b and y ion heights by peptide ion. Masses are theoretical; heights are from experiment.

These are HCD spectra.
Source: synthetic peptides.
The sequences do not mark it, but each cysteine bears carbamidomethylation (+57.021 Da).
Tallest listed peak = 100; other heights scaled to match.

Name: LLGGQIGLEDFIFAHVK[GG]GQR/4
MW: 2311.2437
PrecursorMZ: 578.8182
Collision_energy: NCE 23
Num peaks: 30
227.175 29 b2+
284.197 5 b3+
390.556 7 y9+++
455.254 9 y7++
469.277 16 b5+
477.921 5 y11+++
520.935 12 y12+++
528.789 73 y8++
558.630 10 y13+++
577.637 7 y14+++
582.361 15 b6+
585.331 64 y9++
602.337 5 y4+
615.332 5 y15+++
639.382 43 b7+
658.865 35 y10++
677.025 7 y17+++
696.032 35 y18+++
716.378 100 y11++
733.727 12 y19+++
752.466 21 b8+
780.900 87 y12++
837.442 12 y13++
838.464 7 y6+
865.952 54 y14++
881.509 6 b9+
922.494 10 y15++
996.536 15 b10+
1043.545 7 y18++
1143.604 11 b11+

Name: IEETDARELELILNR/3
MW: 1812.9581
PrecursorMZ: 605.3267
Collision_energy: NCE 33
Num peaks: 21
175.119 6 y1+
243.134 20 b2+
289.162 2 y2+
372.177 2 b3+
402.246 11 y3+
515.330 7 y4+
578.346 2 y9++
613.864 49 y10++
628.414 8 y5+
671.378 9 y11++
721.902 25 y12++
757.457 5 y6+
786.423 100 y13++
815.389 2 b7+
850.944 86 y14++
870.541 2 y7+
944.432 4 b8+
999.583 2 y8+
1057.516 2 b9+
1186.559 3 b10+
1299.643 2 b11+

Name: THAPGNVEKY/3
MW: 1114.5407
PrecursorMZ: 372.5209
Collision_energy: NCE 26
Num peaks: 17
182.081 8 y1+
204.106 1 b4++
232.616 6 b5++
239.114 39 b2+
269.647 16 y4++
289.638 9 b6++
310.151 100 b3+
326.669 1 y5++
339.172 1 b7++
407.204 1 b4+
439.219 64 y3+
464.225 66 b5+
538.287 24 y4+
578.268 62 b6+
652.330 3 y5+
677.337 2 b7+
709.352 1 y6+

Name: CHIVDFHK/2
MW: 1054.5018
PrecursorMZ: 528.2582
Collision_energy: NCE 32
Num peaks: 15
147.113 16 y1+
284.172 21 y2+
298.097 100 b2+
411.181 39 b3+
431.240 29 y3+
448.243 21 y7++
455.205 8 b7++
510.249 11 b4+
546.267 13 y4+
625.276 24 b5+
645.336 31 y5+
758.420 44 y6+
772.345 20 b6+
895.478 2 y7+
909.404 4 b7+

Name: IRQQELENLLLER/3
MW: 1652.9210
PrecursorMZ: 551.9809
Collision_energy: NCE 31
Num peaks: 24
175.119 20 y1+
263.658 4 b4++
265.668 3 y4++
270.192 6 b2+
304.162 15 y2+
328.180 17 b5++
384.722 6 b6++
398.251 3 b3+
417.246 73 y3+
449.243 6 b7++
506.265 11 b8++
526.310 17 b4+
530.330 100 y4+
562.807 17 b9++
643.414 28 y5+
655.352 61 b5+
757.457 55 y6+
768.436 32 b6+
770.926 2 y12++
886.499 28 y7+
897.479 30 b7+
999.583 5 y8+
1011.522 34 b8+
1124.606 8 b9+

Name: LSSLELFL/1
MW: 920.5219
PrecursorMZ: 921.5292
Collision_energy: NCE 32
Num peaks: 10
132.102 8 y1+
201.123 77 b2+
279.170 43 y2+
288.155 52 b3+
392.254 9 y3+
401.239 31 b4+
530.282 100 b5+
643.366 23 b6+
790.435 22 b7+
808.445 17 y7+

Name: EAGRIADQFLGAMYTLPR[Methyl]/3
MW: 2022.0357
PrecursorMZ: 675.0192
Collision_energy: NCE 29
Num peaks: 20
189.135 3 y1+
286.187 12 y2+
399.271 4 y3+
421.212 11 b8++
494.746 22 b9++
500.319 38 y4+
551.288 4 b10++
579.799 16 b11++
615.317 6 b12++
663.382 59 y5+
713.358 11 b7+
794.423 33 y6+
841.416 29 b8+
865.460 18 y7+
922.482 100 y8+
988.485 45 b9+
1035.566 14 y9+
1101.569 6 b10+
1158.590 5 b11+
1229.627 17 b12+

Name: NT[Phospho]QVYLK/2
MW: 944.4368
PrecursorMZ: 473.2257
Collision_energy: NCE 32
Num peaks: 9
147.113 100 y1+
260.197 62 y2+
296.064 8 b2+
325.697 2 y5++
423.260 88 y3+
424.123 5 b3+
522.329 73 y4+
523.191 6 b4+
650.387 41 y5+

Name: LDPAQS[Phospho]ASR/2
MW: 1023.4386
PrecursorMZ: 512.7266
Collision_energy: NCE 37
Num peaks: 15
175.119 19 y1+
229.118 31 b2+
262.151 17 y2+
314.626 4 y5++
326.171 1 b3+
333.188 29 y3+
350.145 4 y6++
397.208 2 b4+
398.671 100 y7++
456.185 2 y8++
500.186 16 y4+
628.245 7 y5+
699.282 28 y6+
796.335 27 y7+
911.362 1 y8+

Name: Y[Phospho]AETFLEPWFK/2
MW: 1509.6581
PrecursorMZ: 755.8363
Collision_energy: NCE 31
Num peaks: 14
147.113 14 y1+
294.181 16 y2+
315.074 46 b2+
444.117 6 b3+
480.261 5 y3+
545.164 11 b4+
577.313 100 y4+
706.356 22 y5+
805.317 5 b6+
819.440 35 y6+
966.508 47 y7+
1067.556 42 y8+
1196.599 6 y9+
1267.636 4 y10+